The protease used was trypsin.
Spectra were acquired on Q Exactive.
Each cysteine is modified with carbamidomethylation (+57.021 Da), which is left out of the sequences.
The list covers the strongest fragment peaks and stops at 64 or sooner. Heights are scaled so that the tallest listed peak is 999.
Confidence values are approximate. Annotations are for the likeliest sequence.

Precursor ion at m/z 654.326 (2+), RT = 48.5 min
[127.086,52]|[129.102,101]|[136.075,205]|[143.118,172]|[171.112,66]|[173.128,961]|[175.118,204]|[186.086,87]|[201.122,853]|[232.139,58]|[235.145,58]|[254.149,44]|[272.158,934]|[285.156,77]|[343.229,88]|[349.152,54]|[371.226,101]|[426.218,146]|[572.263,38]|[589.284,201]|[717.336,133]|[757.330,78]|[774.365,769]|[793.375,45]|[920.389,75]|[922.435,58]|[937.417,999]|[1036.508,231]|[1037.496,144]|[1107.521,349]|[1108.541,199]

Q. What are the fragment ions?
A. 175.118: y1 +R, 426.218: y4 +GGH, 589.284: y5 +Y, 717.336: y6 +Q, 774.365: y7 +G, 937.417: y8 +Y, 1107.521: y10 +AV, 201.122: b2 +SI, 272.158: b3 +A, 371.226: b4 +V, 572.263: y5-NH3, 757.330: y7-NH3, 920.389: y8-NH3, 254.149: b3-H2O, 922.435: b9-NH3, 173.128: a2, 343.229: a4, 143.118: int(AV-CO), 171.112: int(AV), 186.086: int(GQ), 136.075: imm(Y)

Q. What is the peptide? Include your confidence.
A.
1) SIAVYGQYGGHR - secure

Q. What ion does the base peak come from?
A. You are looking at y8 at m/z 937.417, which corresponds to the last 8 residues (YGQYGGHR), charge 1+.

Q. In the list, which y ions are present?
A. y1, y4, y5, y6, y7, y8 and y10.